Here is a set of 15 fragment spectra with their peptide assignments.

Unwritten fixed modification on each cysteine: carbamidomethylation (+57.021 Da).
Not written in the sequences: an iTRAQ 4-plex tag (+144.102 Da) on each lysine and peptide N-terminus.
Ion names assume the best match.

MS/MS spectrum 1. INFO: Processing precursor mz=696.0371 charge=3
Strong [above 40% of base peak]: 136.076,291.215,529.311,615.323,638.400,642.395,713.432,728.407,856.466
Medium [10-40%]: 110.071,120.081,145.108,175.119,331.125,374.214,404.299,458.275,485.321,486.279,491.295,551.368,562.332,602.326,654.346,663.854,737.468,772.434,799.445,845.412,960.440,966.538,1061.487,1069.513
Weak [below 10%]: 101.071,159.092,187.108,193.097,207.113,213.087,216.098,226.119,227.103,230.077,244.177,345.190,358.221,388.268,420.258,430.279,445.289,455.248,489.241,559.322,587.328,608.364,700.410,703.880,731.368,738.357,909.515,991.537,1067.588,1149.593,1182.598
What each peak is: y1 +K at 291.22, y2 +I at 404.30, y3 +F at 551.37, y4 +S at 638.40, y5 +V at 737.47, y7 +GD at 909.52, y8 +G at 966.54, y9 +T at 1067.59, b1 +V at 244.18, b2 +N at 358.22, b3 +Q at 486.28, b4 +E at 615.32, b5 +L at 728.41, b6 +A at 799.45, b7 +G at 856.47, a4 at 587.33, a5 at 700.41, VS internal at 187.11, TGG internal at 216.10, GGD internal at 230.08, TGGD internal at 331.13, imm Q at 101.07, imm F at 120.08, imm Y at 136.08, intact tag at 145.11
Peptide matches:
  VNQELAGYTGGDVSFIK: 99%
Formula: C88[13C]6H148N22[15N]2O29 | Intensity explained: 55% | Protein's organism: Mus musculus | Measured neutral mass: 2085.089 Da

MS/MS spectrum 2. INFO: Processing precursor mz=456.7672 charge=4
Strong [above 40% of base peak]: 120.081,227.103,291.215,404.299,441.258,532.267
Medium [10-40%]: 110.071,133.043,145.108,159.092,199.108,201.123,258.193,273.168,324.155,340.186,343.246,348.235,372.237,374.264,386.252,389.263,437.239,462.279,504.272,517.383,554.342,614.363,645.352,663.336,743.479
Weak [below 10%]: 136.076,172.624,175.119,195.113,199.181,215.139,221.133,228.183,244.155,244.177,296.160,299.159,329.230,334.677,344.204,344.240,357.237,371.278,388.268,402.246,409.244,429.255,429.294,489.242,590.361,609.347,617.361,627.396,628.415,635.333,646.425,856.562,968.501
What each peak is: y1 +K at 291.22, y2 +L at 404.30, y3 +L at 517.38, y4 +E at 646.43, y5 +P at 743.48, y6 +L at 856.56, y9²⁺ +PPE at 590.36, b1 +Q at 273.17, b2 +V at 372.24, b3 +C at 532.27, b4 +I at 645.35, b7 +PPE at 968.50, y4-H2O at 628.42, a2 at 344.24, a3 at 504.27, a4 at 617.36, PP internal at 195.11, PE-CO internal at 199.11, PE internal at 227.10, PPE internal at 324.16, PEL internal at 340.19, IPPE internal at 437.24, PPELPE internal at 663.34, imm C(cam) at 133.04, intact tag at 145.11
Peptide matches:
  QVCIPPELPELLK: 99%
Formula: C78[13C]6H142N18[15N]2O22S | Intensity explained: 62% | Protein's organism: Mus musculus | Measured neutral mass: 1823.040 Da

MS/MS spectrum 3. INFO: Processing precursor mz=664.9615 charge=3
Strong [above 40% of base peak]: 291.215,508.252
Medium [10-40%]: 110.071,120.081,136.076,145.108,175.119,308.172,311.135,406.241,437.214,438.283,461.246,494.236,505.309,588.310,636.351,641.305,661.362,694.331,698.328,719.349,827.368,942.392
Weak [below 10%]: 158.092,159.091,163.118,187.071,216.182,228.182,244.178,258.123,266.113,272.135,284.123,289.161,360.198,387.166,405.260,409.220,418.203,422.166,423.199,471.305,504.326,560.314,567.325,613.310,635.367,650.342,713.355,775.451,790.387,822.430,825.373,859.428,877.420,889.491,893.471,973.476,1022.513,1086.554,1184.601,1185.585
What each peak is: y1 +R at 175.12, y2 +N at 289.16, y3 +E at 418.20, y5 +GI at 588.31, y6 +M at 719.35, y7 +A at 790.39, y8 +S at 877.42, b1 +Y at 308.17, b2 +D at 423.20, b3 +A at 494.24, b4 +F at 641.31, b5 +G at 698.33, b6 +E at 827.37, b7 +D at 942.39, y1-NH3 at 158.09, y2-NH3 at 272.14, a4 at 613.31, imm F at 120.08, imm Y at 136.08, intact tag at 145.11
Peptide matches:
  YDAFGEDSSSAMGIENR: 99%
Formula: C80[13C]3H125N22[15N]O32S | Intensity explained: 33% | Protein's organism: Mus musculus | Measured neutral mass: 1991.863 Da

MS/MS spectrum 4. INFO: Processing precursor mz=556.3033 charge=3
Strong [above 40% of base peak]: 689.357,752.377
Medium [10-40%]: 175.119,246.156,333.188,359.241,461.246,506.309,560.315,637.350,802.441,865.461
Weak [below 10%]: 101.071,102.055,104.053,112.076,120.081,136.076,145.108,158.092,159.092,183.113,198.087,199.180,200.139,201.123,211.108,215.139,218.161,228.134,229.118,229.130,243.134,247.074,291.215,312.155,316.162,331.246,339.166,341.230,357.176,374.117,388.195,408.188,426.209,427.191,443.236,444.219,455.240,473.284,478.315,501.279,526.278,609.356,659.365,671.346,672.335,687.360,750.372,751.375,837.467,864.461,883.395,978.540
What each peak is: y1 +R at 175.12, y3 +SA at 333.19, y4 +Q at 461.25, y5 +V at 560.32, y6 +E at 689.36, y7 +I at 802.44, b1 +T at 246.16, b2 +I at 359.24, b3 +F at 506.31, b4 +M at 637.35, b5 +D at 752.38, b6 +L at 865.46, b7 +I at 978.54, y1-NH3 at 158.09, y2-NH3 at 229.13, y3-NH3 at 316.16, y4-H2O at 443.24, y4-NH3 at 444.22, y6-H2O at 671.35, y6-NH3 at 672.34, b2-H2O at 341.23, a1 at 218.16, a2 at 331.25, a3 at 478.32, a4 at 609.36, a6 at 837.47, VQ-CO internal at 200.14, DL-CO internal at 201.12, IE-CO internal at 215.14, VQ internal at 228.13, DL internal at 229.12, IE internal at 243.13, MD internal at 247.07, EVQ-H2O internal at 339.17, EVQ internal at 357.18, imm Q at 101.07, imm E at 102.06, imm M at 104.05, imm F at 120.08, intact tag at 145.11
Peptide matches:
  TIFMDLIEVQSAR: 99%
Formula: C71[13C]3H123N18[15N]O22S | Intensity explained: 86% | Protein's organism: Mus musculus | Measured neutral mass: 1665.888 Da

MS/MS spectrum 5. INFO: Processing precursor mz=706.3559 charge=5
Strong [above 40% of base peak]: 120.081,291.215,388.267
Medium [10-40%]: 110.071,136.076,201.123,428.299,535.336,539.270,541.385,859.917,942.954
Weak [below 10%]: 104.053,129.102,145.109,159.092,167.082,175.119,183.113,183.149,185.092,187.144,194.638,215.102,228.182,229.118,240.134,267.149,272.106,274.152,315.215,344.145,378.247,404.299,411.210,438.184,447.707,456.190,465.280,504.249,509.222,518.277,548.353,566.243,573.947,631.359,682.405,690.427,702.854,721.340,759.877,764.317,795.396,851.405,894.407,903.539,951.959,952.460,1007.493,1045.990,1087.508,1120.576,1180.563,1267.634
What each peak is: y1 +K at 291.22, y2 +P at 388.27, y2²⁺ at 194.64, y3 +F at 535.34, y4 +F at 682.41, b1 +E at 274.15, b2 +H at 411.21, b3 +Q at 539.27, b6 +PEE at 894.41, b6²⁺ at 447.71, b7 +I at 1007.49, b7²⁺ at 504.25, b8 +L at 1120.58, b9 +F at 1267.63, b10²⁺ +H at 702.85, b11²⁺ +N at 759.88, b12²⁺ +A at 795.40, b13²⁺ +E at 859.92, b15²⁺ +PS at 951.96, b17²⁺ +MG at 1045.99, b13-NH3²⁺ at 851.41, b15-H2O²⁺ at 942.95, b18-H2O²⁺ at 1087.51, PS-H2O internal at 167.08, TV-H2O internal at 183.11, PS internal at 185.09, TV internal at 201.12, VD internal at 215.10, DL internal at 229.12, DLD internal at 344.15, imm M at 104.05, imm H at 110.07, imm F at 120.08, intact tag at 145.11, b15²⁺ M+1 at 952.46
Peptide matches:
  EHQPEEILFHNAEPSMGTVVDLDLFFPK: 90%
Formula: C156[13C]6H243N37[15N]2O47S | Intensity explained: 71% | Protein's organism: Mus musculus | Measured neutral mass: 3526.743 Da

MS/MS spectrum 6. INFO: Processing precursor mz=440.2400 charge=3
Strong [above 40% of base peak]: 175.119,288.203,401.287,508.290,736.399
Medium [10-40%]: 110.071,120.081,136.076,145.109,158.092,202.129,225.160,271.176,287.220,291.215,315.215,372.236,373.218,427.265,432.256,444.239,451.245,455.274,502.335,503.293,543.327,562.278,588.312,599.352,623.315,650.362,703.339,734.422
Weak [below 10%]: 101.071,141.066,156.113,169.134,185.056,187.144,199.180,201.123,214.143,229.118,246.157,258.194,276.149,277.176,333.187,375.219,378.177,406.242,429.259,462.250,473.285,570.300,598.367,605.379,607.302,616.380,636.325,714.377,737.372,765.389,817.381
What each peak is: y1 +R at 175.12, y2 +I at 288.20, y3 +L at 401.29, y4 +T at 502.34, y5 +N at 616.38, b1 +G at 202.13, b2 +L at 315.22, b3 +G at 372.24, b4 +T at 473.29, b5 +D at 588.31, b6 +D at 703.34, b7 +N at 817.38, y1-NH3 at 158.09, y2-NH3 at 271.18, y5-H2O at 598.37, y5-NH3 at 599.35, y6-NH3 at 714.38, b4-H2O at 455.27, b5-H2O at 570.30, a2 at 287.22, intact tag at 145.11
Peptide matches:
  GLGTDDNTLIR: 99%
Formula: C52[13C]3H95N16[15N]O20 | Intensity explained: 49% | Protein's organism: Mus musculus | Measured neutral mass: 1317.698 Da

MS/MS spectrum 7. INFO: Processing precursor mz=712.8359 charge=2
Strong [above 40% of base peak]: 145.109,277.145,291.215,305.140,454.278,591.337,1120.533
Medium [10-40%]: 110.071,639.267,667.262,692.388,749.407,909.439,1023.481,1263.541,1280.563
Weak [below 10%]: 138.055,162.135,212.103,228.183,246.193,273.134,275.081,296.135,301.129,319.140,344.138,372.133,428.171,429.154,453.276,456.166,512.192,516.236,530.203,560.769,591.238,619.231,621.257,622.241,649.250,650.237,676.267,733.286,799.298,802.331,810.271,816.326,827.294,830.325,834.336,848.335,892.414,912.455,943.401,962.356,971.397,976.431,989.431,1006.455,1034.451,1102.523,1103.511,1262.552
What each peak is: y1 +K at 291.22, y2 +Y at 454.28, y3 +H at 591.34, y4 +T at 692.39, y5 +G at 749.41, y6 +C at 909.44, y7 +N at 1023.48, y8 +P at 1120.53, y8²⁺ at 560.77, b1 +C at 305.14, b3 +PN at 516.24, b4 +C at 676.27, b5 +G at 733.29, b6 +T at 834.34, b7 +H at 971.40, y6-NH3 at 892.41, y7-NH3 at 1006.46, y8-H2O at 1102.52, y8-NH3 at 1103.51, b6-H2O at 816.33, a1 at 277.15, a7 at 943.40, PN internal at 212.10, HY-CO internal at 273.13, NC internal at 275.08, GTH internal at 296.14, HY internal at 301.13, PNC internal at 372.13, PNCG internal at 429.15, CGTH internal at 456.17, PNCGT internal at 530.20, PNCGTH internal at 667.26, imm H at 110.07, intact tag at 145.11
Peptide matches:
  CPNCGTHYK: 99%
Formula: C54[13C]6H93N17[15N]2O17S2 | Intensity explained: 79% | Measured neutral mass: 1423.657 Da

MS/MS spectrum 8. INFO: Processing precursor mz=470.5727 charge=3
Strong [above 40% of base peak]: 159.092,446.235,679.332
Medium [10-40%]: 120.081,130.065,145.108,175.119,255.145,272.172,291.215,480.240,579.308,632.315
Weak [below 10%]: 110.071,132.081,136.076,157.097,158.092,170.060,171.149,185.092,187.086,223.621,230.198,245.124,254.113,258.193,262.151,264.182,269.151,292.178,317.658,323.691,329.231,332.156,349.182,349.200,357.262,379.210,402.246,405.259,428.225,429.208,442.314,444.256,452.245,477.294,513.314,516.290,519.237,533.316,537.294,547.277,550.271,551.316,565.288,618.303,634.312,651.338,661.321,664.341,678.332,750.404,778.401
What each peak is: y1 +R at 175.12, y2 +S at 262.15, y3 +S at 349.18, y4 +P at 446.24, y4²⁺ at 223.62, y5 +W at 632.32, b1 +F at 292.18, b2 +S at 379.21, b3 +W at 565.29, b4 +N at 679.33, b5 +V at 778.40, y1-NH3 at 158.09, y2-NH3 at 245.12, y3-NH3 at 332.16, y4-H2O at 428.23, y4-NH3 at 429.21, b3-H2O at 547.28, b4-H2O at 661.32, a1 at 264.18, a3 at 537.29, a4 at 651.34, a5 at 750.40, PS-CO internal at 157.10, PS internal at 185.09, imm F at 120.08, imm W at 159.09, intact tag at 145.11
Peptide matches:
  FSWNVWPSSR: 99%
Formula: C64[13C]3H92N17[15N]O16 | Intensity explained: 61% | Measured neutral mass: 1408.696 Da

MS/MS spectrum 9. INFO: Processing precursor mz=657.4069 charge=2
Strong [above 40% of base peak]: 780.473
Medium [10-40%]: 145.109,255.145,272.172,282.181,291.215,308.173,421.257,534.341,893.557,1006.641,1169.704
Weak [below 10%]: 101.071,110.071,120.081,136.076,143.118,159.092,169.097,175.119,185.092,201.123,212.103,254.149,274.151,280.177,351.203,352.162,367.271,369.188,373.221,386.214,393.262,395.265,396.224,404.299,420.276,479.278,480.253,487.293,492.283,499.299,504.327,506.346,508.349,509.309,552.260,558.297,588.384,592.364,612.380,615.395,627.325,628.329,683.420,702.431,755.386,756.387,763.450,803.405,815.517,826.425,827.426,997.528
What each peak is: y1 +R at 175.12, y2 +P at 272.17, y3 +N at 386.21, y4 +L at 499.30, y5 +I at 612.38, y6 +A at 683.42, y7 +P at 780.47, y8 +L at 893.56, y9 +L at 1006.64, b1 +Y at 308.17, b2 +L at 421.26, b3 +L at 534.34, b5 +PA at 702.43, b6 +I at 815.52, y2-NH3 at 255.15, y3-NH3 at 369.19, y7-NH3 at 763.45, a1 at 280.18, a2 at 393.26, a3 at 506.35, PA internal at 169.10, NP internal at 212.10, LPA internal at 282.18, LLPA internal at 395.27, PAILN internal at 509.31, imm Y at 136.08, intact tag at 145.11
Peptide matches:
  YLLPAILNPR: 99%
Formula: C60[13C]3H104N15[15N]O14 | Intensity explained: 69% | Protein's organism: Mus musculus | Measured neutral mass: 1312.799 Da

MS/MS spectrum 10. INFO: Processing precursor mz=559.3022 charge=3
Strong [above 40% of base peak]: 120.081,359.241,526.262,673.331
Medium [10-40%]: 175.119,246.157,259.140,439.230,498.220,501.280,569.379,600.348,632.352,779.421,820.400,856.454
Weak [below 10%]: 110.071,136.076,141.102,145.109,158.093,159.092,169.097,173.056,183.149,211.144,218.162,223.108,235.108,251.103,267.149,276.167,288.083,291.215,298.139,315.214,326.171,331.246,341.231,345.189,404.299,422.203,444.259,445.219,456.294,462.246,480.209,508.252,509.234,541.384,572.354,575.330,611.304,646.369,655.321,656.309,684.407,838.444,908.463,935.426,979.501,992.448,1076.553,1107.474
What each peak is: y1 +R at 175.12, y2 +T at 276.17, y3 +W at 462.25, y4 +I at 575.33, y5 +G at 632.35, y6 +F at 779.42, y7 +E at 908.46, y8 +A at 979.50, y9 +P at 1076.55, b2 +AE at 345.19, b3 +V at 444.26, b4 +G at 501.28, b5 +V at 600.35, y1-NH3 at 158.09, y2-NH3 at 259.14, y3-NH3 at 445.22, a5 at 572.35, PAE internal at 298.14, imm F at 120.08, imm W at 159.09, intact tag at 145.11
Peptide matches:
  AEVGVPAEFGIWTR: 99%
Formula: C75[13C]3H118N19[15N]O21 | Intensity explained: 40% | Protein's organism: Mus musculus | Measured neutral mass: 1674.885 Da

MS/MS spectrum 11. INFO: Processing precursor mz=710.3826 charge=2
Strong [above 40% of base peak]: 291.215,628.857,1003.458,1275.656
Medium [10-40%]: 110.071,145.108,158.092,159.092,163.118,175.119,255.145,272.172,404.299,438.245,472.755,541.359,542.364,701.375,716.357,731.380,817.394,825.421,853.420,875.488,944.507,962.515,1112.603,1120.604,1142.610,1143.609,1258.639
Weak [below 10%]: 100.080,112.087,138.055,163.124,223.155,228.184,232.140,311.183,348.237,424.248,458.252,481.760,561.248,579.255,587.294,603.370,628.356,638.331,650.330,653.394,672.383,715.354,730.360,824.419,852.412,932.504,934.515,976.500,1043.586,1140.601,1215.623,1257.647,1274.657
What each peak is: y1 +R at 175.12, y2 +P at 272.17, y3 +W at 458.25, y6 +GQS at 730.36, y7 +S at 817.39, y9 +GE at 1003.46, b3 +KGE at 603.37, b6 +SGQ at 875.49, b6²⁺ at 438.25, b7 +S at 962.52, b7²⁺ at 481.76, y1-NH3 at 158.09, y2-NH3 at 255.15, b7-H2O at 944.51, b7-H2O²⁺ at 472.76, a7 at 934.52, precursor-H2O²⁺ at 701.38, imm R-NH3 at 112.09, imm W at 159.09, intact tag at 145.11
Peptide matches:
  KGESGQSWPR: 99%
Formula: C56[13C]6H98N18[15N]2O18 | Intensity explained: 35% | Protein's organism: Mus musculus | Measured neutral mass: 1418.751 Da

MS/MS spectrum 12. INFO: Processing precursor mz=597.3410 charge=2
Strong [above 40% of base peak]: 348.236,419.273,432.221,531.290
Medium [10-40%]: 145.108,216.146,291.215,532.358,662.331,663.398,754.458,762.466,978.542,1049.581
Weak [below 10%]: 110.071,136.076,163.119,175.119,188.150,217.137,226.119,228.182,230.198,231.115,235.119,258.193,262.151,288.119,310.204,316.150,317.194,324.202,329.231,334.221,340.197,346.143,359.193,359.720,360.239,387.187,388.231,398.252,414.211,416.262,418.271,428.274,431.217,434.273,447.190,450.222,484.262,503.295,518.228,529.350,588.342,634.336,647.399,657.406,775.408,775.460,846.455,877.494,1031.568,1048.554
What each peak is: y1 +K at 291.22, y2 +G at 348.24, y3 +A at 419.27, y4 +I at 532.36, y5 +M at 663.40, y6 +V at 762.47, y7 +D at 877.49, y8 +T at 978.54, b1 +A at 216.15, b2 +T at 317.19, b3 +D at 432.22, b4 +V at 531.29, b5 +M at 662.33, b6 +I at 775.41, b7 +A at 846.46, b3-H2O at 414.21, a1 at 188.15, a4 at 503.30, a5 at 634.34, precursor-H2O²⁺ at 588.34, VM internal at 231.12, TDV internal at 316.15, DVM internal at 346.14, TDVM internal at 447.19, intact tag at 145.11
Peptide matches:
  ATDVMIAGK: 99%
Formula: C46[13C]6H92N12[15N]2O15S | Intensity explained: 76% | Measured neutral mass: 1192.667 Da

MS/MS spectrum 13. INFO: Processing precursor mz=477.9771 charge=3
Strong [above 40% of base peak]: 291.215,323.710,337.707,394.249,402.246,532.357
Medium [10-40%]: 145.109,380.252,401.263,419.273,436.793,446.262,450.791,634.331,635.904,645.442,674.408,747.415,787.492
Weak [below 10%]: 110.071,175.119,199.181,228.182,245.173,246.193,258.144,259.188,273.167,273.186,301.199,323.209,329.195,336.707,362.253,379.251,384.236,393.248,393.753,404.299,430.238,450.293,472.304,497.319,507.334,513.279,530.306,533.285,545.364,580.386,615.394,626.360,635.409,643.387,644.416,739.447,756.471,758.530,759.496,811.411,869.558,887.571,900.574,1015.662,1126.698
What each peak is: y1 +K at 291.22, y2 +Q at 419.27, y3 +L at 532.36, y4 +L at 645.44, y5 +L at 758.53, y6 +E at 887.57, y7²⁺ +K at 580.39, b1 +Q at 273.17, b2 +K at 545.36, b2²⁺ at 273.19, b3 +E at 674.41, b3²⁺ at 337.71, b4 +L at 787.49, b4²⁺ at 394.25, b5 +L at 900.57, b5²⁺ at 450.79, b6²⁺ +L at 507.33, y2-H2O at 401.26, y2-NH3 at 402.25, y6-H2O at 869.56, b3-NH3²⁺ at 329.20, a1 at 245.17, a4 at 759.50, precursor-NH3³⁺ at 472.30, intact tag at 145.11
Peptide matches:
  QKELLLQK: 90%
Formula: C57[13C]9H118N15[15N]3O16 | Intensity explained: 63% | Measured neutral mass: 1430.909 Da

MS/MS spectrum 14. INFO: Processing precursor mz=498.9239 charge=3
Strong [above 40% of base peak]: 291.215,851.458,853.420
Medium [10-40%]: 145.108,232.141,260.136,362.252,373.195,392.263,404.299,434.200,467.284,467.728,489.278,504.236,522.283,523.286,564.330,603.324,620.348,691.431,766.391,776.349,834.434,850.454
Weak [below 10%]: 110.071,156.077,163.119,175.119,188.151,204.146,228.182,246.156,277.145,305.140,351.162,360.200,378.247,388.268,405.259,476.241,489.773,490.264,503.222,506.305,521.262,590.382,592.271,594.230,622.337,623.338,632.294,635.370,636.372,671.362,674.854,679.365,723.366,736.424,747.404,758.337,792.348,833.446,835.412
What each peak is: y1 +K at 291.22, y2 +T at 392.26, y3 +N at 506.31, y4 +N at 620.35, b2 +NN at 373.20, b3 +M at 504.24, b4 +Q at 632.29, b6 +SG at 776.35, y3-NH3 at 489.28, y4-NH3 at 603.32, b6-H2O at 758.34, a3 at 476.24, intact tag at 145.11
Peptide matches:
  NNMQSGVNNTK: 99%
Formula: C54[13C]6H103N19[15N]2O21S | Intensity explained: 30% | Protein's organism: Mus musculus | Measured neutral mass: 1493.750 Da

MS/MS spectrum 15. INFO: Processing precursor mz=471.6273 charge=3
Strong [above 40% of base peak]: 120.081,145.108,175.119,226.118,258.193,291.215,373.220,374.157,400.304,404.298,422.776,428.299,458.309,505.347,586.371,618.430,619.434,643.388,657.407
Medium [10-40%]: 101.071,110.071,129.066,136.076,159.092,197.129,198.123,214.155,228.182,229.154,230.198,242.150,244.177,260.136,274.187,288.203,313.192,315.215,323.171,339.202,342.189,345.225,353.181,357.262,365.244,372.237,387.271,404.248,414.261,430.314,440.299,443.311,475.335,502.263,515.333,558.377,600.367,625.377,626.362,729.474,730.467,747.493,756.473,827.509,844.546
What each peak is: y1 +R at 175.12, y2 +V at 274.19, y3 +L at 387.27, y4 +Q at 515.33, y5 +Q at 643.39, y6 +I at 756.47, y7 +A at 827.51, y7²⁺ at 414.26, b1 +I at 258.19, b2 +S at 345.23, b3 +L at 458.31, b4 +Q at 586.37, b5 +A at 657.41, y5-NH3 at 626.36, b3-H2O at 440.30, a1 at 230.20, a3 at 430.31, imm Q at 101.07, intact tag at 145.11
Peptide matches:
  ISLQAIQQLVR: 99%
Formula: C60[13C]3H113N18[15N]O17 | Intensity explained: 34% | Protein's organism: Mus musculus | Measured neutral mass: 1411.860 Da

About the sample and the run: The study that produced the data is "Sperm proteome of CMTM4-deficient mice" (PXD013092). The sample was prepared from Mus musculus. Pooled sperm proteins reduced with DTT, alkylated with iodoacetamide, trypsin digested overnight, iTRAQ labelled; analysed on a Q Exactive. Sample details: material: sperm; itraq mix: Cmtm4 knockout and wild type. The protease used was trypsin. Analysis was carried out on Q Exactive.